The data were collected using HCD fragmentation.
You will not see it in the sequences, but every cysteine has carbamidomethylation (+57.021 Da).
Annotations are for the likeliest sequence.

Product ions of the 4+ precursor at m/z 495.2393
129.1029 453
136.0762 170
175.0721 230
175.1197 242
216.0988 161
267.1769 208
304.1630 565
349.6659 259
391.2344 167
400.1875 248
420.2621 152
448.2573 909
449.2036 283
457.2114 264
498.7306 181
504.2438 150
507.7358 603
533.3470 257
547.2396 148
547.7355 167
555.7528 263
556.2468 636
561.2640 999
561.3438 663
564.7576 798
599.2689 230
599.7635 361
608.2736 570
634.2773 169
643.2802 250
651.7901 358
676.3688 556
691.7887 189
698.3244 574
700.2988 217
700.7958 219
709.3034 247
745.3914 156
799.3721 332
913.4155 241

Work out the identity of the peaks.
136.0762 (imm. Y), 175.0721 (internal SS), 175.1197 (y1), 216.0988 (internal NT), 304.1630 (y2), 349.6659 (y6^2), 391.2344 (b3), 400.1875 (y7^2), 420.2621 (a4), 448.2573 (b4), 449.2036 (internal YGID), 457.2114 (y8^2), 498.7306 (y9-H2O^2), 504.2438 (y4), 507.7358 (y9^2), 533.3470 (a5), 555.7528 (y10-H2O^2), 556.2468 (y10-NH3^2), 561.2640 (y5), 561.3438 (b5), 564.7576 (y10^2), 599.2689 (y11-H2O^2), 599.7635 (y11-NH3^2), 608.2736 (y11^2), 643.2802 (y12-NH3^2), 651.7901 (y12^2), 676.3688 (b6), 698.3244 (y6), 700.2988 (y13-H2O^2), 700.7958 (y13-NH3^2), 709.3034 (y13^2), 745.3914 (b7-H2O), 799.3721 (y7), 913.4155 (y8)

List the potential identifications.
KVYGIDSSNTNTHGAEER, very high, 99%